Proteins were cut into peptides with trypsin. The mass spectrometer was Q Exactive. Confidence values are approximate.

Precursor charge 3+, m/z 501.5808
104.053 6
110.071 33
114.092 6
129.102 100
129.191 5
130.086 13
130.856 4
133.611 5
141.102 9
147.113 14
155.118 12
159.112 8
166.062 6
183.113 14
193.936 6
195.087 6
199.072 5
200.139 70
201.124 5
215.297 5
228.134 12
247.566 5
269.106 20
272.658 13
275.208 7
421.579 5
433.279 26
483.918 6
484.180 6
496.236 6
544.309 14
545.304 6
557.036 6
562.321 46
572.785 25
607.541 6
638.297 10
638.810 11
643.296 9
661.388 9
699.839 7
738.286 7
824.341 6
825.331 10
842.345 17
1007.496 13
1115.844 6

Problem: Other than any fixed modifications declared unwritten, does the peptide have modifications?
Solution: No reportable modification.

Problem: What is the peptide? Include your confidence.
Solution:
* NIMHGSDSVESAKK (prob. 0.99)

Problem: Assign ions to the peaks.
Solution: 147.113 = y1 | 275.208 = y2 | 433.279 = y4 | 562.321 = y5 | 661.388 = y6 | 1007.496 = y10 | 572.785 = y11 2+ | 638.297 = y12 2+ | 228.134 = b2 | 496.236 = b4 | 842.345 = b8 | 129.102 = y1-H2O | 130.086 = y1-NH3 | 544.309 = y5-H2O | 272.658 = y5-H2O 2+ | 738.286 = b7-NH3 | 824.341 = b8-H2O | 825.331 = b8-NH3 | 200.139 = a2 | 195.087 = internal HG | 269.106 = internal MH | 104.053 = immonium M | 110.071 = immonium H

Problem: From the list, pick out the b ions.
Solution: b2, b4 and b8.